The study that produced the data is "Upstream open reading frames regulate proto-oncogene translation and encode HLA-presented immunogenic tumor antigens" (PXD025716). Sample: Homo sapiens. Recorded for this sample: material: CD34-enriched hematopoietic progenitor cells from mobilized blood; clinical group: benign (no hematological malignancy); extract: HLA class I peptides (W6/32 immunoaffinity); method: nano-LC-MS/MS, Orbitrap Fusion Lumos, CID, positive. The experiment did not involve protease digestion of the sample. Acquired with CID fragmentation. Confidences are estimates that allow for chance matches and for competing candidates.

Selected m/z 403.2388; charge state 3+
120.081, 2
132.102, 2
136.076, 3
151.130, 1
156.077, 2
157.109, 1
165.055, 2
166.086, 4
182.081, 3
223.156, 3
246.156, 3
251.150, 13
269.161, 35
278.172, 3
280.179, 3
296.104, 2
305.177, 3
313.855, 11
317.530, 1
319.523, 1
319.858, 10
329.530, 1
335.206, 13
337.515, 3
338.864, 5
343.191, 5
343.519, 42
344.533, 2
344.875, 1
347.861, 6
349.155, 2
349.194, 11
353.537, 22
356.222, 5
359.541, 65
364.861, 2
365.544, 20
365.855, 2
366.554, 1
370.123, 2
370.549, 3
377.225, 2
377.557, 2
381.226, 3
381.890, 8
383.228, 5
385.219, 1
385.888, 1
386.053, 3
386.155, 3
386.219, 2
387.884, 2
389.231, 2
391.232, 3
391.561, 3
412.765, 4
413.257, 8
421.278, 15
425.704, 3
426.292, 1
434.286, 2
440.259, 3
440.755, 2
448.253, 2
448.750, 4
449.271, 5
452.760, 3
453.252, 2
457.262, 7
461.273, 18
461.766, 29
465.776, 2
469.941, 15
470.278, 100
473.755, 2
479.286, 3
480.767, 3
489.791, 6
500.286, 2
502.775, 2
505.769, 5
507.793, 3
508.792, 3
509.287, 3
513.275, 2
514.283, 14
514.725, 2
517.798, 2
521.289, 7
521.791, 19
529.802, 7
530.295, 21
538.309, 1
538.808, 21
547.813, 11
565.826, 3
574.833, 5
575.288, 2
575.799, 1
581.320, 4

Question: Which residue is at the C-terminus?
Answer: It is leucine or isoleucine (L/I).

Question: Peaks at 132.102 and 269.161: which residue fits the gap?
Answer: The gap is 137.059, which matches histidine (H), residue mass 137.059.

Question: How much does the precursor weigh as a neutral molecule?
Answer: 1206.695 Da, calculated as (m/z − 1.00728) × 3.

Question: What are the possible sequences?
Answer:
1. RRLERLDHL 0.99

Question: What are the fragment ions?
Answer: 470.278 is b7++, 269.161 is y2, 461.766 is b7-NH3++, 530.295 is b8-NH3++, 538.808 is b8++, 461.273 is b7-H2O++, 251.150 is y2-H2O, 529.802 is b8-H2O++, 356.222 is b5++, 412.765 is b6++, 278.172 is b4++, 132.102 is y1, 448.253 is y7++, 385.219 is internal RLD, 157.109 is b2++, 538.309 is b4-NH3, 426.292 is b3

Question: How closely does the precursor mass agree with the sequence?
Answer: The error is 0.0 ppm relative to the theoretical m/z of 403.2388.

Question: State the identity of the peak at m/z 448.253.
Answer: The peak at m/z 448.253 is the ion y7++, which here means the last 7 residues (LERLDHL), charge 2+.